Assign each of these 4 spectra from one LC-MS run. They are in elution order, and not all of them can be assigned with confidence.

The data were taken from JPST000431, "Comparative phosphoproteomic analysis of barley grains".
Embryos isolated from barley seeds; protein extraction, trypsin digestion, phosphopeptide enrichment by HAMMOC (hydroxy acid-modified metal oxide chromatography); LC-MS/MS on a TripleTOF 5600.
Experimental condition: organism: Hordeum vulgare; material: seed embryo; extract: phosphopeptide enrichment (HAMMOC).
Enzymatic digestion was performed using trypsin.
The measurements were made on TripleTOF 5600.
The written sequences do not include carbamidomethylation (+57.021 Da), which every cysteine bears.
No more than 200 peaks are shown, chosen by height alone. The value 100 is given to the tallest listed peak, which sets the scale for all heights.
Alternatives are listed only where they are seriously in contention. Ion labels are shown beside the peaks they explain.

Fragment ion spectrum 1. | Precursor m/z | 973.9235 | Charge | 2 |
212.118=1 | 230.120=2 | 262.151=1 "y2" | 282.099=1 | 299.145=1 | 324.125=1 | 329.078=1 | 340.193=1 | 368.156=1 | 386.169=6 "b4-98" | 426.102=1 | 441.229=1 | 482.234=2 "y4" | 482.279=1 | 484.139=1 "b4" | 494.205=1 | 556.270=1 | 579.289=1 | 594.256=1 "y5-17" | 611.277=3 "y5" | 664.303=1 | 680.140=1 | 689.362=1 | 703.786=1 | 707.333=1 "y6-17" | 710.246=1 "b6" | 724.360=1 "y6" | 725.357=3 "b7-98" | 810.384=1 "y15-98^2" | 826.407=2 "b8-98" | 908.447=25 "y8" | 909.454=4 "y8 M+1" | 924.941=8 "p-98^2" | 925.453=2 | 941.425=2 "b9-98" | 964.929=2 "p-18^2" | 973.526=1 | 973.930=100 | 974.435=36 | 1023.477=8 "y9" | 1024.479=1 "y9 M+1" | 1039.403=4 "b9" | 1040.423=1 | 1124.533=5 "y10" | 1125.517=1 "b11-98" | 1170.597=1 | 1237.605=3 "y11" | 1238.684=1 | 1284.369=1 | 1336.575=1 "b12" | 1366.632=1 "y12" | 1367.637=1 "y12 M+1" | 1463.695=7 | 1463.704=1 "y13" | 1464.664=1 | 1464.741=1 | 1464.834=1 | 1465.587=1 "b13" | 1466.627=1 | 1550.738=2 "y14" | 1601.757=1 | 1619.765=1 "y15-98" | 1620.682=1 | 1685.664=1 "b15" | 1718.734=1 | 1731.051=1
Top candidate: TQS(ph)SPELTDPSIEGYSR
ID confidence: 65%
Other possibilities: TQSS(ph)PELTDPSIEGYSR, probability 20%; T(ph)QSSPELTDPSIEGYSR, probability 15%
The site of the modification is ambiguous.

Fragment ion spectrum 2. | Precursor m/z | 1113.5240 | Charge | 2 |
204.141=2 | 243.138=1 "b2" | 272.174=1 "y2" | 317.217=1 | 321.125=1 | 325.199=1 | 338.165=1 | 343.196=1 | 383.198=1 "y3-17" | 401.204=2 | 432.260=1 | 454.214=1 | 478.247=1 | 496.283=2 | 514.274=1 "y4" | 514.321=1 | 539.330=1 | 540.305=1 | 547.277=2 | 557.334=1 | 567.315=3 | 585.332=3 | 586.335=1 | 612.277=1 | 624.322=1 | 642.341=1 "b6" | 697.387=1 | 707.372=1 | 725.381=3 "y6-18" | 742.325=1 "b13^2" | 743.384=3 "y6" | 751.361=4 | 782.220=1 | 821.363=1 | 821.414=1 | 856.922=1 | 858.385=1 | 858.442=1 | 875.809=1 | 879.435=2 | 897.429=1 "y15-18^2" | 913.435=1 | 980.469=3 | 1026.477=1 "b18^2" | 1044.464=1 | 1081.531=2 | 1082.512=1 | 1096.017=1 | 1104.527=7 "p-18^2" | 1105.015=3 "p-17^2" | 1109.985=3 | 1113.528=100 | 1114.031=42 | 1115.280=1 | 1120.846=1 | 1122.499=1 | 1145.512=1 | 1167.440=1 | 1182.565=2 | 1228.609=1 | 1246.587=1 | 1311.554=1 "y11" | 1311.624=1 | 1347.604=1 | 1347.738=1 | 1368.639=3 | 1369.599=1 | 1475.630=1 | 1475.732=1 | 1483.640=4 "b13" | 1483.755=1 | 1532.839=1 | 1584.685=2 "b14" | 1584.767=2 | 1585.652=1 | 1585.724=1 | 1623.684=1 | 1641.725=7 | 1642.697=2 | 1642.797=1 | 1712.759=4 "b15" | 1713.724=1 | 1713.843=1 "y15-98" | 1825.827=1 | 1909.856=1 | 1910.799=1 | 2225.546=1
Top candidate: EIDGKVCIATS(ph)QTTQNQPR
ID confidence: 20%
Other possibilities: EIDGKVCIAT(ph)SQTTQNQPR, probability 10%; EIDGKVCIATSQT(ph)TQNQPR, probability 10%
The site of the modification is ambiguous.

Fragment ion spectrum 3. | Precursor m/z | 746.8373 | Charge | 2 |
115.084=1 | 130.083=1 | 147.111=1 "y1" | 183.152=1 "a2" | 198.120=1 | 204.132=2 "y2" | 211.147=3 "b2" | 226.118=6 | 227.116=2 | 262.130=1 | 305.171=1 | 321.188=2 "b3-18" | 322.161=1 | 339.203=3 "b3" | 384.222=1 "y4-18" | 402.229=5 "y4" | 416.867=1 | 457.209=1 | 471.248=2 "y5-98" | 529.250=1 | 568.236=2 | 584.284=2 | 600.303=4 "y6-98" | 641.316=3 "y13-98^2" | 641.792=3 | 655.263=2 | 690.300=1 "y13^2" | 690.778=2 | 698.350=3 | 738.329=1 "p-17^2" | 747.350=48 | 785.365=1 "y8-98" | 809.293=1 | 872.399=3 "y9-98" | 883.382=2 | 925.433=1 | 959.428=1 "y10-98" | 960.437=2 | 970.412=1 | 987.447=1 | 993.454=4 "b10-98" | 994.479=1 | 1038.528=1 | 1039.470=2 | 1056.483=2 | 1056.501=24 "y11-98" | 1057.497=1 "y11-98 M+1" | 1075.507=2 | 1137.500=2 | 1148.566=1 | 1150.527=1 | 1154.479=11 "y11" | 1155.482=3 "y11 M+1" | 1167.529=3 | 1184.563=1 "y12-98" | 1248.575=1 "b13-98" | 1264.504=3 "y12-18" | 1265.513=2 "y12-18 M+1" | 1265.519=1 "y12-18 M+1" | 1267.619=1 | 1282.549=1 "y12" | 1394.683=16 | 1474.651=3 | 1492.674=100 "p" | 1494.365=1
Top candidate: IPQPSSGQES(ph)PTGK
ID confidence: 98%
Other possibilities: n/a
Theoretical neutral mass: 1491.6607 Da | Error: -0.4 ppm

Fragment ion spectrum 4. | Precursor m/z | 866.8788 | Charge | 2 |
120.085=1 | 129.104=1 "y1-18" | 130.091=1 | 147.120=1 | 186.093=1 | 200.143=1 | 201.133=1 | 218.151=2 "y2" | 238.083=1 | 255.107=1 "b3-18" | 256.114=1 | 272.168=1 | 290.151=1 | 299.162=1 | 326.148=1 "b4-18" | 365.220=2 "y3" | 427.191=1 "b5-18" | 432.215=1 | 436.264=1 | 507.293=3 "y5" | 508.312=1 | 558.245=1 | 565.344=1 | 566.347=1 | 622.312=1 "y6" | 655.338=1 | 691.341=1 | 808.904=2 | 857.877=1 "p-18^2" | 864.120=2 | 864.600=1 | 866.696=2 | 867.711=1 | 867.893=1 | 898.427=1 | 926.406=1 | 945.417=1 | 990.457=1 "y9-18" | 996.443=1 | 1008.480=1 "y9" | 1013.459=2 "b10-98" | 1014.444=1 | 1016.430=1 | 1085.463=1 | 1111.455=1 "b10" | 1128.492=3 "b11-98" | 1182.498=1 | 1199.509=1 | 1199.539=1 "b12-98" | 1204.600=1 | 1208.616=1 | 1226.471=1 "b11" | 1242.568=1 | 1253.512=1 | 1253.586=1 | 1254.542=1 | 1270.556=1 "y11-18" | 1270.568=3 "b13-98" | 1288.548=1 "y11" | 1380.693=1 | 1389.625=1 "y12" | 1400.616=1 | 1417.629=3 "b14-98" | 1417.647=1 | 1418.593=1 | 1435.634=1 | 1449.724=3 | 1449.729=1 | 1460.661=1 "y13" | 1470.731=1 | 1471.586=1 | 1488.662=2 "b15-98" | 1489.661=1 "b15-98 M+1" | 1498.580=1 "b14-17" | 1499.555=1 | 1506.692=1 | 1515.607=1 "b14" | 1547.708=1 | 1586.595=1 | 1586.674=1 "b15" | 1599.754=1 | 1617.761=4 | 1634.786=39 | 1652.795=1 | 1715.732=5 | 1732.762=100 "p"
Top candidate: NASATS(ph)LRDDDAAFAK
ID confidence: 45%
Other possibilities: NAS(ph)ATSLRDDDAAFAK, probability 40%; NASAT(ph)SLRDDDAAFAK, probability 10%
The site of the modification is ambiguous.